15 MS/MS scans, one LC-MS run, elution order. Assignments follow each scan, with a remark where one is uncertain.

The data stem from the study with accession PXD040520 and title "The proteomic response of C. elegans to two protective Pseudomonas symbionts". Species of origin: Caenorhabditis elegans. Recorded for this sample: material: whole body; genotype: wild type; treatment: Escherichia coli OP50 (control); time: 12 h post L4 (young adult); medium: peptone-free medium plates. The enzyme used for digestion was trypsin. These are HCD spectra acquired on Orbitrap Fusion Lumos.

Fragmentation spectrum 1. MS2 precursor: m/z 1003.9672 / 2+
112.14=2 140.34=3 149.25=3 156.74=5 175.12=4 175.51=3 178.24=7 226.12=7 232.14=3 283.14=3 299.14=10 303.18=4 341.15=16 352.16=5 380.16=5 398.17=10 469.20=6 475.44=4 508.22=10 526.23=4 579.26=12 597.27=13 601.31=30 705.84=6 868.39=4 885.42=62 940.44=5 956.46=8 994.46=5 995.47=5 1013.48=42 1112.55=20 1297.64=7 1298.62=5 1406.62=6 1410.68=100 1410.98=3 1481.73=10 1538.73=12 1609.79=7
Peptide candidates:
* [Delta:H(2)C(2)]-QQDANEC[Carbamidomethyl]LVSIM[Oxidation]SNVTR | low, 40%
Neutral mass: 2005.920 Da
Assignments: y1+ at 175.12, y13+ at 1538.73, y14+ at 1609.79, b2+ at 283.14, b3+ at 398.17, b4+ at 469.20, b3-H2O+ at 380.16, precursor-NH3++ at 995.47

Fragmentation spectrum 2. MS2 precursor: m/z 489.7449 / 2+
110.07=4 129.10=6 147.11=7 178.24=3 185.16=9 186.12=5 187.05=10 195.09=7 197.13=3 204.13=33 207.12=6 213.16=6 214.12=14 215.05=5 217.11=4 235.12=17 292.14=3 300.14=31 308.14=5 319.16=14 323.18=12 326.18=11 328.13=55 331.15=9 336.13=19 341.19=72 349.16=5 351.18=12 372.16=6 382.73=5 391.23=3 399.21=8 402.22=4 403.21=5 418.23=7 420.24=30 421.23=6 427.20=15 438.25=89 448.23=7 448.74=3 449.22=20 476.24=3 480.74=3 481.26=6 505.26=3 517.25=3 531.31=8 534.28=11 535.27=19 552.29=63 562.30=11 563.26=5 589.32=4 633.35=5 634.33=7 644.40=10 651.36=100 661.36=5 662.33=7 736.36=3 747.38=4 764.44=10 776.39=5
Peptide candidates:
* C[Pyro-carbamidomethyl]AIVNPHGK | medium, 75%
Neutral mass: 977.475 Da
Assignments: y1+ at 147.11, y2+ at 204.13, y3+ at 341.19, y4+ at 438.25, y5+ at 552.29, y6+ at 651.36, y6++ at 326.18, y7+ at 764.44, y7++ at 382.73, b2+ at 215.05, b3+ at 328.13, b4+ at 427.20, y1-H2O+ at 129.10, y2-H2O+ at 186.12, y3-H2O+ at 323.18, y4-H2O+ at 420.24, y5-NH3+ at 535.27, y6-NH3+ at 634.33, a2+ at 187.05, a3+ at 300.14, a4+ at 399.21, precursor-H2O++ at 480.74, int IV-CO at 185.16, int HG at 195.09, int PH-CO at 207.12, int IV at 213.16, int VN at 214.12, int PH at 235.12, int PHG at 292.14, int NPH at 349.16, int VNPH at 448.23, imm(H) at 110.07

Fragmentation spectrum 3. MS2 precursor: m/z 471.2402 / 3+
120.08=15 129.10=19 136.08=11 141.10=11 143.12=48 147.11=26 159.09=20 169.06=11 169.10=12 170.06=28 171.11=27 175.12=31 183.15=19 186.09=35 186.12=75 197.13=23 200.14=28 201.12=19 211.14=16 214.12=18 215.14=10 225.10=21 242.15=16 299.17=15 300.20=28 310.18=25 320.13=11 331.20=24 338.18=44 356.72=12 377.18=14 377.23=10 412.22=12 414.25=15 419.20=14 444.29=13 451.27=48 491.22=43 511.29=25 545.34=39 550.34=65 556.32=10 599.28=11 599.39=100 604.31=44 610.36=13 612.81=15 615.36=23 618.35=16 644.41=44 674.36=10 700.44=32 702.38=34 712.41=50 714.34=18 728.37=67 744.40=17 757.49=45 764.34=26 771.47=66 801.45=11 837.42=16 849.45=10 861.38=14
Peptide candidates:
* SHLIVPC[Carbamidomethyl]LNSDR as its M+1 isotope | fairly high, 90%
Monoisotopic mass: 1409.7085 Da
Cleavages seen: 9 of 11
Neutral mass: 1410.699 Da (M+1 peak)
Residues the ladder does not order: S1-H2, S10-D11
Assignments: y1+ at 175.12, y3+ at 377.18, y4+ at 491.22, y5+ at 604.31, y6+ at 764.34, y7+ at 861.38, b2+ at 225.10, b3+ at 338.18, b4+ at 451.27, b5+ at 550.34

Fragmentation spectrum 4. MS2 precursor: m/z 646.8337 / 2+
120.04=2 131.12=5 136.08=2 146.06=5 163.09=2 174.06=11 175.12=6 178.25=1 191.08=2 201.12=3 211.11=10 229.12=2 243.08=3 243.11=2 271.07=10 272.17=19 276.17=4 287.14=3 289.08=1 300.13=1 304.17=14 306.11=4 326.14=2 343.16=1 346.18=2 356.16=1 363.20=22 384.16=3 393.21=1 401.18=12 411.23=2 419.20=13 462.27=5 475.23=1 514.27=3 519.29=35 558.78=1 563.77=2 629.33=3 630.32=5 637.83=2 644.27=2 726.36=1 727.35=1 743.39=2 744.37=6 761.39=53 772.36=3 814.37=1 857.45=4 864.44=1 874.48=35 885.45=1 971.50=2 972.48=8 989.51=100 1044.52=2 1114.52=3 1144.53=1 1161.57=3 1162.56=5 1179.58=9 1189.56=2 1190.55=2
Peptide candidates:
* LW[Trp->Kynurenin]DLNQGVSTR | fairly high, 90%
Monoisotopic mass: 1291.6521 Da
Precursor mass error: +0.6 ppm
Cleavages seen: 9 of 10
Neutral mass: 1291.653 Da
Residues the ladder does not order: N5-Q6
Assignments: y1+ at 175.12, y2+ at 276.17, y3+ at 363.20, y4+ at 462.27, y5+ at 519.29, y7+ at 761.39, y8+ at 874.48, y9+ at 989.51, y10+ at 1179.58, b2+ at 304.17, b3+ at 419.20, y3-NH3+ at 346.18, y6-NH3+ at 630.32, y7-H2O+ at 743.39, y7-NH3+ at 744.37, y8-NH3+ at 857.45, y9-H2O+ at 971.50, y9-NH3+ at 972.48, y10-H2O+ at 1161.57, y10-NH3+ at 1162.56, b3-H2O+ at 401.18, b4-H2O+ at 514.27, b7-NH3+ at 814.37, precursor-H2O++ at 637.83, int DL-CO at 201.12, int DL at 229.12, int NQ at 243.11, int W[Trp->Kynurenin]D at 306.11, int DLN at 343.16

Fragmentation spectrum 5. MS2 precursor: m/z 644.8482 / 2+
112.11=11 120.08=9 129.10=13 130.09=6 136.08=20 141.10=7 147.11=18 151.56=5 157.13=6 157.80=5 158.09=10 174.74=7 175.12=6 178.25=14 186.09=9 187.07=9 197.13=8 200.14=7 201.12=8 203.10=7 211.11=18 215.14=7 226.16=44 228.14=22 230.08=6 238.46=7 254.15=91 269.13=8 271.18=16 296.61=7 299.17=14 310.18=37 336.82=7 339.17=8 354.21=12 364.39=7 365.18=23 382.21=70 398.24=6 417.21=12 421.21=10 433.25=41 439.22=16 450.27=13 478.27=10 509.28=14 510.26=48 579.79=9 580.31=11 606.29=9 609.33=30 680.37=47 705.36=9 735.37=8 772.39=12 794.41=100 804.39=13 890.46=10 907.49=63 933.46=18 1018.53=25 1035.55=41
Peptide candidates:
* [Delta:H(2)C(2)]-LNQINAVAEYK | medium, 70%
Neutral mass: 1287.682 Da
Assignments: y1+ at 147.11, y2+ at 310.18, y3+ at 439.22, y4+ at 510.26, y7+ at 794.41, y8+ at 907.49, y9+ at 1035.55, b2+ at 254.15, b3+ at 382.21, b5+ at 609.33, b6+ at 680.37, y1-H2O+ at 129.10, y1-NH3+ at 130.09, y3-H2O+ at 421.21, y8-NH3+ at 890.46, y9-NH3+ at 1018.53, y9-H2O++ at 509.28, b3-NH3+ at 365.18, b4-NH3+ at 478.27, a1+ at 112.11, a2+ at 226.16, a3+ at 354.21, int NA-CO at 158.09, int NA at 186.09, int IN-CO at 200.14, int IN at 228.14, int INA at 299.17, int INAV at 398.24, imm(Y) at 136.08

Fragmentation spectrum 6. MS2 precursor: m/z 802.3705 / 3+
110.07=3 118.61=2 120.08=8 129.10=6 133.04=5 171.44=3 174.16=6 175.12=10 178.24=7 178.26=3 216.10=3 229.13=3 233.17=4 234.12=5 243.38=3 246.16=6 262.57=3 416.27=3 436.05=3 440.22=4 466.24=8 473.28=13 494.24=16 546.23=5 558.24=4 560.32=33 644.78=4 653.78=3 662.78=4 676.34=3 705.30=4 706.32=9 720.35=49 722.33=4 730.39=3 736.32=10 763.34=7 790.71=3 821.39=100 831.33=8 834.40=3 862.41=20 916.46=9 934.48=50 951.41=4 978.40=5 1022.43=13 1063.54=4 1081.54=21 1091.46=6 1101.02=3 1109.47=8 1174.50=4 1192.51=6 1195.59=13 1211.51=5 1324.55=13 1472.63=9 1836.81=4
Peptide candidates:
* ADGIHPN[Deamidated]GVC[Carbamidomethyl]STNFLTC[Carbamidomethyl]SGGIAR | high, 98%
Monoisotopic mass: 2404.0900 Da
Precursor mass error: -0.1 ppm
Cleavages seen: 16 of 22
Neutral mass: 2404.090 Da
Residues the ladder does not order: A1-H5, P6-N7, G20-I21
Assignments: y1+ at 175.12, y2+ at 246.16, y4+ at 416.27, y5+ at 473.28, y6+ at 560.32, y7+ at 720.35, y8+ at 821.39, y9+ at 934.48, y10+ at 1081.54, y11+ at 1195.59, b5+ at 494.24, b7+ at 706.32, b8+ at 763.34, b9+ at 862.41, b10+ at 1022.43, b11+ at 1109.47, b13+ at 1324.55, b13++ at 662.78, b14++ at 736.32, y9-H2O+ at 916.46, y10-H2O+ at 1063.54, y21-H2O++ at 1101.02, b11-H2O+ at 1091.46, b11-H2O++ at 546.23, b12-H2O+ at 1192.51, b13-H2O++ at 653.78, a3+ at 216.10, a5+ at 466.24, imm(H) at 110.07, imm(F) at 120.08, imm(C(cam)) at 133.04

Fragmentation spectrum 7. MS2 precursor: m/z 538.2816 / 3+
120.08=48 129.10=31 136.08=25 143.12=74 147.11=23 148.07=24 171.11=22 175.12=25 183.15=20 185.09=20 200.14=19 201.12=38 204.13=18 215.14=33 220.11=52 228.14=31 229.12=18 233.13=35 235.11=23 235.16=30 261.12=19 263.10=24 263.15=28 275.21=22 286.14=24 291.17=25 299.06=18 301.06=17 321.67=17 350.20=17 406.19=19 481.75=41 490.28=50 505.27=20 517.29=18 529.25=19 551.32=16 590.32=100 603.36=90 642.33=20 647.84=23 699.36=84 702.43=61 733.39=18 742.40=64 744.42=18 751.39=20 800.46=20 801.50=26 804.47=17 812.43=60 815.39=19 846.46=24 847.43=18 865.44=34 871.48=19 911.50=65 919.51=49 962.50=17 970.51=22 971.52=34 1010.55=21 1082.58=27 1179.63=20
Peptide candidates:
* GLFDPYDTTIVDKK as its M+1 isotope | high, 99%
Monoisotopic mass: 1610.8192 Da
Cleavages seen: 7 of 13
Neutral mass: 1611.823 Da (M+1 peak)
Residues the ladder does not order: G1-L2, D7-D12
Assignments: y1+ at 147.11, y2+ at 275.21, y8+ at 919.51, y9+ at 1082.58, y10+ at 1179.63, y10++ at 590.32, y11++ at 647.84, b2+ at 171.11, y1-H2O+ at 129.10, a2+ at 143.12, imm(F) at 120.08, imm(Y) at 136.08

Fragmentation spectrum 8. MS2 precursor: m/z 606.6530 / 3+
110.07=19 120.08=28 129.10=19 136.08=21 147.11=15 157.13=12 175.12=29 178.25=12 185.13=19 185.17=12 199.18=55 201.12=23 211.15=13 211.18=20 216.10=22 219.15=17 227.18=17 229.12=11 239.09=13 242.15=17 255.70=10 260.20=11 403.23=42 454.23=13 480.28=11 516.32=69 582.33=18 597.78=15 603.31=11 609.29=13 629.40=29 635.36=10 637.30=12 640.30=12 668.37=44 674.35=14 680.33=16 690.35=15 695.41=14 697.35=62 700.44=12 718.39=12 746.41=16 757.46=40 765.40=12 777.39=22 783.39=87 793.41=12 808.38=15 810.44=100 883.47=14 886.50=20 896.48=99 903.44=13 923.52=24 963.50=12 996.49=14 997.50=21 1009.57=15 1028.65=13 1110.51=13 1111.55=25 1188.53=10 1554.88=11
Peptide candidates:
* FVDQLAAGEEGAILLDR as its M+1 isotope | high, 99%
Monoisotopic mass: 1815.9367 Da
Cleavages seen: 9 of 16
Neutral mass: 1816.937 Da (M+1 peak)
Residues the ladder does not order: F1-L5, A7-E9, L15-D16
Assignments: y1+ at 175.12, y3+ at 403.23, y4+ at 516.32, y5+ at 629.40, y6+ at 700.44, y7+ at 757.46, y8+ at 886.50, b5+ at 603.31, b6+ at 674.35, b12+ at 1188.53, y15-NH3++ at 777.39, a2+ at 219.15, int GAI at 242.15, imm(F) at 120.08

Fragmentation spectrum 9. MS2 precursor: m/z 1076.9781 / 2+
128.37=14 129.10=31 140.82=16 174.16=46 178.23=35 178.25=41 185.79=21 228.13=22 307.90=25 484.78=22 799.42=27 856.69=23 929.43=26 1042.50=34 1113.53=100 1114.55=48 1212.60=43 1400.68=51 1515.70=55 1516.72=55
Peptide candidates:
* GYDSDVDSTVANEFTSAAFR as its M+1 isotope | fairly high, 90%
Monoisotopic mass: 2150.9393 Da
Cleavages seen: 6 of 19
Neutral mass: 2151.942 Da (M+1 peak)
Residues the ladder does not order: G1-V6, S8-T9, N12-E13, F14-R20
Assignments: y7+ at 799.42, y9+ at 1042.50, y10+ at 1113.53, y11+ at 1212.60, y13+ at 1400.68, y14+ at 1515.70

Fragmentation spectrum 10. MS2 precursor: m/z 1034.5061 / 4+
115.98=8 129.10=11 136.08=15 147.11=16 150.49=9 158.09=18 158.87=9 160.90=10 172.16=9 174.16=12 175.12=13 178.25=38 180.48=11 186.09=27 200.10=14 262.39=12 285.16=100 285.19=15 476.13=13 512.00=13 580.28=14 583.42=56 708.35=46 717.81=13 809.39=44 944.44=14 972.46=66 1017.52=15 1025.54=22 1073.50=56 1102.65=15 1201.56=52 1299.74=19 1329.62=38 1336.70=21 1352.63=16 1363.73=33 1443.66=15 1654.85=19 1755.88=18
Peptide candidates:
* NAVLGASTSTQLASIMNSLHNLQGGGPNAQQTYTGAQYNR as its M+1 isotope | medium, 75%
Neutral mass: 4133.995 Da (M+1 peak)
Assignments: y1+ at 175.12, y4+ at 580.28, y6+ at 708.35, y7+ at 809.39, y8+ at 972.46, y9+ at 1073.50, y10+ at 1201.56, y11+ at 1329.62, b2+ at 186.09, b3+ at 285.16, a2+ at 158.09, int AQ at 200.10, imm(Y) at 136.08

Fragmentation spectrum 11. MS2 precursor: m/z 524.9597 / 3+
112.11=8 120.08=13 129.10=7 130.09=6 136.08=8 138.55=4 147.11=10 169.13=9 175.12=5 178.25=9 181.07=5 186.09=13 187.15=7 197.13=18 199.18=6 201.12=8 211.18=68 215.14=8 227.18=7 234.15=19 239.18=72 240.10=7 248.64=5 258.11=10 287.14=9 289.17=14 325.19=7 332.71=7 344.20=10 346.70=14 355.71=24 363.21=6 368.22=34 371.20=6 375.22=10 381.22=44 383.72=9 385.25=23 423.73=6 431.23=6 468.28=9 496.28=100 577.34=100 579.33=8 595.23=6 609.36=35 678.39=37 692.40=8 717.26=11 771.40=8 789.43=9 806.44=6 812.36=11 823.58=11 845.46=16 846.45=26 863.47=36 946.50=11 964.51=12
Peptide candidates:
* [Delta:H(2)C(2)]-VLEQLTGQTPVFSK | fairly high, 85%
Monoisotopic mass: 1571.8559 Da
Precursor mass error: +0.9 ppm
Cleavages seen: 11 of 13
Neutral mass: 1571.857 Da
Residues the ladder does not order: V1-L2, P10-V11
Assignments: y1+ at 147.11, y2+ at 234.15, y3+ at 381.22, y5+ at 577.34, y5++ at 289.17, y6+ at 678.39, y7+ at 806.44, y8+ at 863.47, y9+ at 964.51, b2+ at 239.18, b3+ at 368.22, b4+ at 496.28, b5+ at 609.36, y1-H2O+ at 129.10, y1-NH3+ at 130.09, y3-H2O+ at 363.21, y8-H2O+ at 845.46, y8-NH3+ at 846.45, y9-H2O+ at 946.50, b6-H2O+ at 692.40, a2+ at 211.18, a4+ at 468.28, int PV-CO at 169.13, int GQ at 186.09, int LT-CO at 187.15, int PV at 197.13, int LT at 215.14, int EQ-H2O at 240.10, int EQ at 258.11, int TGQ at 287.14, int PVF at 344.20, int LEQ at 371.20, int PVFS at 431.23, imm(F) at 120.08

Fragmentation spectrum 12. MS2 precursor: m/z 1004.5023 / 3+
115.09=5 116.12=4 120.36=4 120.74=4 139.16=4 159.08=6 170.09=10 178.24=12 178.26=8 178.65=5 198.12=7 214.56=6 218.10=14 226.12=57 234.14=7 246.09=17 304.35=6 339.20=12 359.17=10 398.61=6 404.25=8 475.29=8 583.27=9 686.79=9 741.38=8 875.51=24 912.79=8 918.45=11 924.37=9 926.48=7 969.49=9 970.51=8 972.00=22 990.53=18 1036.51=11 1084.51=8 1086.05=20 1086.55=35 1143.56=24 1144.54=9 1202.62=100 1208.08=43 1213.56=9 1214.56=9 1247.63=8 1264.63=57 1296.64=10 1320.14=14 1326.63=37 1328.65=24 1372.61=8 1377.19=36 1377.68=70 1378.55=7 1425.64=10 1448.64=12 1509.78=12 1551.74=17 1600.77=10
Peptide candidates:
* TGVPQIEDVEWRPVSDPDDVNFLNIR as its M+1 isotope | high, 99%
Monoisotopic mass: 3009.4832 Da
Cleavages seen: 12 of 25
Neutral mass: 3010.485 Da (M+1 peak)
Residues the ladder does not order: T1-G2, W11-D16, P17-D18, V20-R26
Assignments: y7+ at 875.51, y8+ at 990.53, y10+ at 1202.62, y16++ at 972.00, y17++ at 1036.51, y18++ at 1086.05, y19++ at 1143.56, y20++ at 1208.08, y21++ at 1264.63, y22++ at 1328.65, y23++ at 1377.19, y23+++ at 918.45, b2+ at 159.08, y22-NH3++ at 1320.14, int PQ-CO at 198.12, int PQ at 226.12, int PQI at 339.20, int PQIED at 583.27, y18++ isotope at 1086.55, y23++ isotope at 1377.68

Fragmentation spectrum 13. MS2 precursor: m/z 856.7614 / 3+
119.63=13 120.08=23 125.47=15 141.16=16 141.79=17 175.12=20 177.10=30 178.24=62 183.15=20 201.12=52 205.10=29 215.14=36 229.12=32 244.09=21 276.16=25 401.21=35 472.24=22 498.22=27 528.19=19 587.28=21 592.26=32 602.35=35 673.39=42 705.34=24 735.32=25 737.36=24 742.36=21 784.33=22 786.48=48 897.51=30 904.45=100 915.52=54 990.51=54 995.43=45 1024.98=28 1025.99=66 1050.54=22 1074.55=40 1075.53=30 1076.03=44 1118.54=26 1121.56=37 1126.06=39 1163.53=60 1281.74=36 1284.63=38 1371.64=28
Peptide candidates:
* GFITVNEPITDEDSLELALNVEK, carrying a sodium ion in place of a proton (+21.982 Da) at an undetermined site | low, 40%
Neutral mass: 2567.262 Da
Assignments: y2+ at 276.16, y5+ at 602.35, y6+ at 673.39, y7+ at 786.48, y8+ at 915.52, y16++ at 904.45, y18++ at 1025.99, y19++ at 1075.53, y20++ at 1126.06, b2+ at 205.10, y4-NH3+ at 472.24, y8-H2O+ at 897.51, b4-H2O+ at 401.21, a2+ at 177.10, imm(F) at 120.08, y19++ isotope at 1076.03

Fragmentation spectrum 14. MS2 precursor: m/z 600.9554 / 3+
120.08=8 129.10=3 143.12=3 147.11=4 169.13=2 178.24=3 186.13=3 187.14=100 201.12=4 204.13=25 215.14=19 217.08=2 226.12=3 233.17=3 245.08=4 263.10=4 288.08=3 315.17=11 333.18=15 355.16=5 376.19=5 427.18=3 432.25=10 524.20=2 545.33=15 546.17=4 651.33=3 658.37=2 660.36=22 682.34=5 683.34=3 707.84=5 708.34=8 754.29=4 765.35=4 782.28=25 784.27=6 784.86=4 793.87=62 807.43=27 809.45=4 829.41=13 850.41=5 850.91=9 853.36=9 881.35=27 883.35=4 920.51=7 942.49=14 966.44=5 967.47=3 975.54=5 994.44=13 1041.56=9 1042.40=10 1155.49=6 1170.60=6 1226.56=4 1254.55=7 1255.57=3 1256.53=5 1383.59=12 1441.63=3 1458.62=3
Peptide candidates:
* TLGDDEEVLFDLVEGK with a sodium ion in place of a proton (+21.982 Da); the site is not settled | fairly high, 90%
Neutral mass: 1799.844 Da
Assignments: y1+ at 147.11, y2+ at 204.13, y3+ at 333.18, y4+ at 432.25, y5+ at 545.33, y6+ at 660.36, y7+ at 807.43, y8+ at 920.51, y10+ at 1170.60, y12++ at 707.84, y13++ at 765.35, y14++ at 793.87, y15++ at 850.41, b2+ at 215.14, b7+ at 782.28, b8+ at 881.35, b9+ at 994.44, b11+ at 1256.53, y1-H2O+ at 129.10, y2-H2O+ at 186.13, y3-H2O+ at 315.17, y14-H2O++ at 784.86, a2+ at 187.14, a7+ at 754.29, a8+ at 853.36, a9+ at 966.44, int DE-CO at 217.08, int DE at 245.08, int FD at 263.10, int GDD at 288.08, int LFD at 376.19, imm(F) at 120.08, y12++ isotope at 708.34, y15++ isotope at 850.91

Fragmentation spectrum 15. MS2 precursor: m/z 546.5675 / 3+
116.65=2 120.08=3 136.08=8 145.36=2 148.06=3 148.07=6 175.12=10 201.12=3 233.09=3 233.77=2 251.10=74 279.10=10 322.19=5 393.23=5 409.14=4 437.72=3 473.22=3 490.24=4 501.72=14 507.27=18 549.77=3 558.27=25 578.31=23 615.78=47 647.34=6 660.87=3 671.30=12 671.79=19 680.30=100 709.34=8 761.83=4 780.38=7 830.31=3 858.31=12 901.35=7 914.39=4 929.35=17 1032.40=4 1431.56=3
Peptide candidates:
* DYEDLAEAMANAFR plus a sodium ion in place of a proton (+21.982 Da), site not determined | fairly high, 90%
Neutral mass: 1636.681 Da
Assignments: y1+ at 175.12, y2+ at 322.19, y3+ at 393.23, y4+ at 507.27, y5+ at 578.31, y6+ at 709.34, y7+ at 780.38, y9++ at 501.72, y10++ at 558.27, y11++ at 615.78, y12++ at 680.30, y13++ at 761.83, b2+ at 279.10, b7+ at 858.31, b8+ at 929.35, y4-NH3+ at 490.24, y12-H2O++ at 671.30, y12-NH3++ at 671.79, a2+ at 251.10, imm(F) at 120.08, imm(Y) at 136.08